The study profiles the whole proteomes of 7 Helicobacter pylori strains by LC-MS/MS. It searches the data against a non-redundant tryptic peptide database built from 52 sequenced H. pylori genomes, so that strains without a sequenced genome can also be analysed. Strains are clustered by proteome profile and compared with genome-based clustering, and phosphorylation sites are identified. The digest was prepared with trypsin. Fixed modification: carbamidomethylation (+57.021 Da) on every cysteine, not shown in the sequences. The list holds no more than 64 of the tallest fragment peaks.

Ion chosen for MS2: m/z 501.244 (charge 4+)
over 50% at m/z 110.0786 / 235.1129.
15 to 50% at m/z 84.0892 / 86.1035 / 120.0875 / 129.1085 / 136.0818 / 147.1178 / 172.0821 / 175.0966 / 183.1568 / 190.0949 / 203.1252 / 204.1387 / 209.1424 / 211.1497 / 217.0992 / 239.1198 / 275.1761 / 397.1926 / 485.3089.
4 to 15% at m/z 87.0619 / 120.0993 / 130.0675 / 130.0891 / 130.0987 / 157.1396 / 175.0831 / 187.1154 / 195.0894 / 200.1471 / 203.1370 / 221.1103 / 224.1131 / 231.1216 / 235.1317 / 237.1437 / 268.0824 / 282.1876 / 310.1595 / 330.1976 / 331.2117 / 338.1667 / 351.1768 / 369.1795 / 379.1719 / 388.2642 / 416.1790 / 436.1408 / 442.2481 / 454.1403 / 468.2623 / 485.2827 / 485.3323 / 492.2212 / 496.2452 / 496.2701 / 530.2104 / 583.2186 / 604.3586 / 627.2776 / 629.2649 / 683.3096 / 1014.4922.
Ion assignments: y1 (147.1178), y2 (204.1387), y3 (275.1761), y4 (388.2642), y5 (485.3089), y9 (1014.4922), y1-NH3 (130.0891), y2-NH3 (187.1154), a2 (235.1129), internal PLA (282.1876), internal ATH (310.1595), internal SATH (397.1926), internal VDYN (492.2212), internal DYNH (530.2104)
Best candidate: DFSATHVMVDYNHPLAGK
ID confidence: probable
PTMs: none
Theoretical neutral mass: 2000.9414 Da
Backbone bonds with an ion: 6 of 17
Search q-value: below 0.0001
Species: Helicobacter pylori
Precursor neutral mass: 2000.947 Da
Residues whose order the peaks leave open: D1-V9, D10-H13